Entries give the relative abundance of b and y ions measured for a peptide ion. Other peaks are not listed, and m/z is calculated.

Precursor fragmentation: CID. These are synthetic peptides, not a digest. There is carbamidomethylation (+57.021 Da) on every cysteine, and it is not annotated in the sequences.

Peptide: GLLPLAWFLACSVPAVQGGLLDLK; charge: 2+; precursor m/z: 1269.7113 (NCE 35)
1. 375.224|0.02 [y3]
2. 381.250|0.01 [b4]
3. 488.308|0.03 [y4]
4. 494.334|0.02 [b5]
5. 565.371|0.05 [b6]
6. 601.392|0.02 [y5]
7. 605.364|0.01 [y12^2+]
8. 658.413|0.02 [y6]
9. 715.435|0.10 [y7]
10. 751.450|0.10 [b7]
11. 764.414|0.05 [y15^2+]
12. 843.493|0.13 [y8]
13. 894.490|0.07 [y17^2+]
14. 898.519|0.08 [b8]
15. 942.562|0.05 [y9]
16. 987.529|0.03 [y18^2+]
17. 1011.603|0.08 [b9]
18. 1013.599|0.07 [y10]
19. 1079.590|0.03 [y20^2+]
20. 1082.640|0.18 [b10]
21. 1110.652|1.00 [y11]
22. 1128.116|0.08 [y21^2+]
23. 1184.658|0.41 [y22^2+]
24. 1209.720|0.12 [y12]
25. 1242.670|0.10 [b11]
26. 1296.752|0.17 [y13]
27. 1329.702|0.04 [b12]
28. 1428.771|0.17 [b13]
29. 1456.783|0.13 [y14]
30. 1525.824|0.02 [b14]
31. 1527.820|0.11 [y15]
32. 1596.861|0.01 [b15]
33. 1640.904|0.10 [y16]
34. 1695.929|0.05 [b16]
35. 1787.972|0.07 [y17]
36. 1823.988|0.03 [b17]
37. 1881.009|0.01 [b18]
38. 1938.031|0.01 [b19]
39. 1974.052|0.03 [y18]

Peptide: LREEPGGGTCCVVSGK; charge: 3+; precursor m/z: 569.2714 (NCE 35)
1. 195.621|0.01 [y4^2+]
2. 200.121|0.01 [b3^2+]
3. 204.134|0.10 [y2]
4. 245.155|0.01 [y5^2+]
5. 264.642|0.01 [b4^2+]
6. 270.192|0.02 [b2]
7. 291.166|0.60 [y3]
8. 313.169|0.03 [b5^2+]
9. 325.171|0.02 [y6^2+]
10. 341.680|0.05 [b6^2+]
11. 370.190|0.07 [b7^2+]
12. 390.235|0.29 [y4]
13. 398.701|0.10 [b8^2+]
14. 399.235|0.10 [b3]
15. 405.186|0.15 [y7^2+]
16. 449.225|0.47 [b9^2+]
17. 455.710|0.11 [y8^2+]
18. 484.220|0.12 [y9^2+]
19. 489.303|0.13 [y5]
20. 512.731|0.12 [y10^2+]
21. 528.278|0.30 [b4]
22. 529.240|0.20 [b10^2+]
23. 541.242|0.02 [y11^2+]
24. 589.768|0.10 [y12^2+]
25. 609.255|0.09 [b11^2+]
26. 625.330|0.01 [b5]
27. 649.334|0.43 [y6]
28. 654.290|0.01 [y13^2+]
29. 658.790|0.31 [b12^2+]
30. 682.352|0.21 [b6]
31. 708.324|1.00 [b13^2+]
32. 718.811|0.01 [y14^2+]
33. 739.373|0.20 [b7]
34. 751.840|0.38 [b14^2+]
35. 780.351|0.10 [b15^2+]
36. 796.395|0.10 [b8]
37. 809.364|0.33 [y7]
38. 897.442|0.07 [b9]
39. 910.412|0.03 [y8]
40. 967.434|0.02 [y9]
41. 1024.455|0.01 [y10]
42. 1057.473|0.01 [b10]
43. 1081.476|0.01 [y11]
44. 1217.504|0.01 [b11]
45. 1316.572|0.01 [b12]

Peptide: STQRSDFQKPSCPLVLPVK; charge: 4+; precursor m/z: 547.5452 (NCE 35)
1. 172.121|0.01 [y3^2+]
2. 189.087|0.02 [b2]
3. 228.663|0.01 [y4^2+]
4. 237.127|0.01 [b4^2+]
5. 246.181|0.01 [y2]
6. 278.197|0.01 [y5^2+]
7. 317.146|0.01 [b3]
8. 338.156|0.02 [b6^2+]
9. 343.234|0.09 [y3]
10. 360.181|0.01 [b9^3+]
11. 383.265|0.54 [y7^2+]
12. 392.532|0.01 [b10^3+]
13. 411.691|0.03 [b7^2+]
14. 413.249|0.01 [y11^3+]
15. 421.542|0.01 [b11^3+]
16. 456.318|0.25 [y4]
17. 463.281|0.06 [y8^2+]
18. 473.247|0.04 [b4]
19. 474.886|0.23 [b12^3+]
20. 475.720|0.07 [b8^2+]
21. 504.958|0.06 [y13^3+]
22. 507.237|0.33 [b13^3+]
23. 539.767|0.05 [b9^2+]
24. 544.931|0.01 [b14^3+]
25. 555.323|0.46 [y10^2+]
26. 555.386|0.46 [y5]
27. 560.279|0.01 [b5]
28. 572.311|0.04 [y15^3+]
29. 577.954|0.26 [b15^3+]
30. 588.294|0.02 [b10^2+]
31. 615.649|0.05 [b16^3+]
32. 619.370|0.06 [y11^2+]
33. 624.345|0.03 [y16^3+]
34. 631.810|0.02 [b11^2+]
35. 648.000|0.03 [b17^3+]
36. 667.031|0.35 [y17^3+]
37. 668.471|0.08 [y6]
38. 675.306|0.04 [b6]
39. 681.023|0.02 [b18^3+]
40. 683.400|0.05 [y12^2+]
41. 700.714|0.03 [y18^3+]
42. 711.825|1.00 [b12^2+]
43. 756.934|0.04 [y13^2+]
44. 760.352|0.01 [b13^2+]
45. 765.523|0.18 [y7]
46. 816.894|0.20 [b14^2+]
47. 822.374|0.01 [b7]
48. 857.963|0.01 [y15^2+]
49. 866.428|0.06 [b15^2+]
50. 922.970|0.02 [b16^2+]
51. 950.433|0.03 [b8]
52. 1012.586|0.01 [y9]
53. 1078.528|0.01 [b9]
54. 1109.639|0.01 [y10]
55. 1237.734|0.01 [y11]

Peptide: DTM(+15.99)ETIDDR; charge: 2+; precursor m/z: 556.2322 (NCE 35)
1. 175.119|0.05 [y1]
2. 217.082|0.04 [b2]
3. 290.146|0.30 [y2]
4. 310.156|0.01 [y5^2+]
5. 364.117|0.12 [b3]
6. 374.677|0.01 [y6^2+]
7. 405.173|0.68 [y3]
8. 448.195|1.00 [y7^2+]
9. 493.160|0.27 [b4]
10. 498.719|0.34 [y8^2+]
11. 518.257|0.51 [y4]
12. 594.208|0.25 [b5]
13. 619.305|0.61 [y5]
14. 707.292|0.14 [b6]
15. 748.347|0.69 [y6]
16. 822.319|0.15 [b7]
17. 895.383|0.28 [y7]
18. 937.346|0.05 [b8]

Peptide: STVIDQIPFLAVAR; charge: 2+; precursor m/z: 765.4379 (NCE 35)
1. 246.156|0.02 [y2]
2. 288.155|0.03 [b3]
3. 345.224|0.04 [y3]
4. 387.237|0.01 [y7^2+]
5. 401.239|0.05 [b4]
6. 416.262|0.06 [y4]
7. 507.808|0.01 [y9^2+]
8. 516.266|0.04 [b5]
9. 529.346|0.03 [y5]
10. 565.322|0.01 [y10^2+]
11. 621.864|0.02 [y11^2+]
12. 644.325|0.09 [b6]
13. 671.398|0.05 [y12^2+]
14. 676.414|0.01 [y6]
15. 757.409|0.21 [b7]
16. 773.467|1.00 [y7]
17. 854.462|0.01 [b8]
18. 886.551|0.18 [y8]
19. 1001.530|0.01 [b9]
20. 1014.609|0.11 [y9]
21. 1114.614|0.04 [b10]
22. 1129.636|0.21 [y10]
23. 1185.651|0.03 [b11]
24. 1242.720|0.06 [y11]
25. 1284.720|0.04 [b12]
26. 1341.789|0.01 [y12]
27. 1355.757|0.01 [b13]

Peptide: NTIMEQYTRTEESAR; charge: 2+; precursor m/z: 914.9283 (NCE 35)
1. 329.182|0.21 [b3]
2. 333.188|0.38 [y3]
3. 460.222|0.67 [b4]
4. 462.231|0.81 [y4]
5. 475.239|0.06 [y8^2+]
6. 569.271|0.16 [b9^2+]
7. 589.265|0.09 [b5]
8. 591.273|0.95 [y5]
9. 619.795|0.03 [b10^2+]
10. 620.799|1.00 [y10^2+]
11. 684.317|0.06 [b11^2+]
12. 685.321|0.18 [y11^2+]
13. 692.321|0.58 [y6]
14. 717.324|0.80 [b6]
15. 748.838|0.08 [b12^2+]
16. 792.354|0.04 [b13^2+]
17. 807.383|0.31 [y13^2+]
18. 848.422|0.23 [y7]
19. 857.907|0.33 [y14^2+]
20. 880.387|0.12 [b7]
21. 949.470|0.04 [y8]
22. 981.435|0.04 [b8]
23. 1112.533|0.11 [y9]
24. 1137.536|0.31 [b9]
25. 1238.583|0.16 [b10]
26. 1240.592|0.03 [y10]
27. 1367.626|0.86 [b11]
28. 1369.634|0.03 [y11]
29. 1496.669|0.96 [b12]
30. 1500.675|0.04 [y12]
31. 1583.701|0.07 [b13]
32. 1613.759|0.01 [y13]
33. 1654.738|0.94 [b14]

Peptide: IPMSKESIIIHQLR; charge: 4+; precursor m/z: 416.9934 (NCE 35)
1. 175.119|0.01 [y1]
2. 185.112|0.01 [y4^3+]
3. 208.634|0.01 [y3^2+]
4. 211.144|0.01 [b2]
5. 260.501|0.01 [y6^3+]
6. 277.164|0.01 [y4^2+]
7. 279.159|0.01 [b5^2+]
8. 288.203|0.01 [y2]
9. 298.196|0.01 [y7^3+]
10. 327.206|0.01 [y8^3+]
11. 333.706|0.01 [y5^2+]
12. 342.185|0.01 [b3]
13. 343.681|0.01 [b6^2+]
14. 370.221|0.01 [y9^3+]
15. 387.197|0.01 [b7^2+]
16. 390.248|0.02 [y6^2+]
17. 416.262|0.01 [y3]
18. 417.237|0.01 [b11^3+]
19. 429.217|0.01 [b4]
20. 441.930|0.01 [y11^3+]
21. 443.739|0.01 [b8^2+]
22. 446.790|0.01 [y7^2+]
23. 485.610|0.18 [y12^3+]
24. 490.306|0.01 [y8^2+]
25. 497.618|0.01 [b13^3+]
26. 500.281|0.01 [b9^2+]
27. 517.961|1.00 [y13^3+]
28. 553.320|0.01 [y4]
29. 554.827|0.01 [y9^2+]
30. 556.823|0.01 [b10^2+]
31. 557.312|0.01 [b5]
32. 618.875|0.01 [y10^2+]
33. 625.352|0.01 [b11^2+]
34. 662.391|0.02 [y11^2+]
35. 666.405|0.01 [y5]
36. 686.354|0.01 [b6]
37. 689.382|0.01 [b12^2+]
38. 727.911|0.01 [y12^2+]
39. 773.386|0.01 [b7]
40. 776.437|0.01 [y13^2+]
41. 779.489|0.01 [y6]
42. 886.470|0.01 [b8]
43. 892.573|0.01 [y7]
44. 999.554|0.01 [b9]
45. 1108.647|0.01 [y9]
46. 1112.638|0.01 [b10]

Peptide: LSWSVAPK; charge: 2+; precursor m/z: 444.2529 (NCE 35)
1. 147.113|0.01 [y1]
2. 201.123|0.28 [b2]
3. 244.166|0.12 [y2]
4. 251.155|0.01 [y5^2+]
5. 315.203|0.10 [y3]
6. 344.195|0.18 [y6^2+]
7. 387.203|0.05 [b3]
8. 387.711|0.05 [y7^2+]
9. 414.271|0.06 [y4]
10. 474.235|0.03 [b4]
11. 501.303|0.18 [y5]
12. 573.303|0.02 [b5]
13. 644.340|0.06 [b6]
14. 687.382|1.00 [y6]
15. 741.393|0.01 [b7]
16. 774.414|0.19 [y7]

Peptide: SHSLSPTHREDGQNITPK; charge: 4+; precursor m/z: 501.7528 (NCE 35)
1. 147.113|0.02 [y1]
2. 173.110|0.05 [y3^2+]
3. 213.111|0.02 [b4^2+]
4. 225.098|0.34 [b2]
5. 244.166|0.21 [y2]
6. 256.627|0.02 [b5^2+]
7. 283.140|0.03 [b8^3+]
8. 305.153|0.03 [b6^2+]
9. 312.130|0.05 [b3]
10. 335.174|0.01 [b9^3+]
11. 345.213|0.29 [y3]
12. 355.677|0.10 [b7^2+]
13. 378.188|0.03 [b10^3+]
14. 379.214|0.04 [y7^2+]
15. 386.535|0.04 [y10^3+]
16. 416.530|0.25 [b11^3+]
17. 424.206|0.09 [b8^2+]
18. 425.214|0.03 [b4]
19. 432.221|0.11 [y11^3+]
20. 435.537|0.08 [b12^3+]
21. 436.727|0.06 [y8^2+]
22. 458.297|0.17 [y4]
23. 465.904|0.14 [y12^3+]
24. 478.224|0.38 [b13^3+]
25. 498.255|0.01 [y13^3+]
26. 501.249|0.01 [y9^2+]
27. 502.257|0.01 [b9^2+]
28. 512.246|0.10 [b5]
29. 516.238|0.19 [b14^3+]
30. 527.266|0.18 [y14^3+]
31. 564.960|0.10 [y15^3+]
32. 572.340|0.32 [y5]
33. 579.299|0.09 [y10^2+]
34. 593.971|1.00 [y16^3+]
35. 609.299|0.04 [b6]
36. 624.292|0.05 [b11^2+]
37. 639.657|0.18 [y17^3+]
38. 647.829|0.44 [y11^2+]
39. 652.803|0.08 [b12^2+]
40. 698.352|0.04 [y12^2+]
41. 700.399|0.05 [y6]
42. 710.347|0.02 [b7]
43. 716.832|0.17 [b13^2+]
44. 746.879|0.26 [y13^2+]
45. 757.420|0.13 [y7]
46. 790.395|0.14 [y14^2+]
47. 830.395|0.03 [b15^2+]
48. 846.937|0.01 [y15^2+]
49. 847.406|0.03 [b8]
50. 872.447|0.03 [y8]
51. 890.453|0.01 [y16^2+]
52. 1001.490|0.01 [y9]
53. 1304.598|0.01 [b12]

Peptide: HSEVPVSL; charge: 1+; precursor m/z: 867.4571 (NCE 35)
1. 318.202|0.02 [y3]
2. 354.141|0.12 [b3]
3. 415.255|0.24 [y4]
4. 453.209|1.00 [b4]
5. 514.324|0.10 [y5]
6. 550.262|0.04 [b5]
7. 643.366|0.01 [y6]
8. 649.330|0.26 [b6]
9. 730.398|0.02 [y7]
10. 736.362|0.19 [b7]

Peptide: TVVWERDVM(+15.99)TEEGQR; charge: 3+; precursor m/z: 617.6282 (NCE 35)
1. 175.119|0.01 [y1]
2. 201.123|0.07 [b2]
3. 245.124|0.01 [y4^2+]
4. 300.192|0.04 [b3]
5. 303.178|0.01 [y2]
6. 360.170|0.05 [y6^2+]
7. 360.199|0.05 [y3]
8. 386.211|0.01 [b6^2+]
9. 433.687|0.02 [y7^2+]
10. 443.725|0.01 [b7^2+]
11. 483.221|0.01 [y8^2+]
12. 486.271|0.02 [b4]
13. 489.242|0.09 [y4]
14. 493.259|0.02 [b8^2+]
15. 540.735|0.01 [y9^2+]
16. 566.776|0.05 [b9^2+]
17. 681.822|0.05 [b11^2+]
18. 683.307|0.10 [y11^2+]
19. 719.332|0.05 [y6]
20. 746.343|0.04 [b12^2+]
21. 771.415|0.01 [b6]
22. 774.854|0.01 [b13^2+]
23. 776.346|0.38 [y12^2+]
24. 825.881|1.00 [y13^2+]
25. 838.883|0.01 [b14^2+]
26. 866.367|0.04 [y7]
27. 886.442|0.02 [b7]
28. 965.436|0.01 [y8]
29. 985.510|0.02 [b8]
30. 1080.463|0.01 [y9]
31. 1132.546|0.01 [b9]
32. 1233.593|0.01 [b10]
33. 1362.636|0.01 [b11]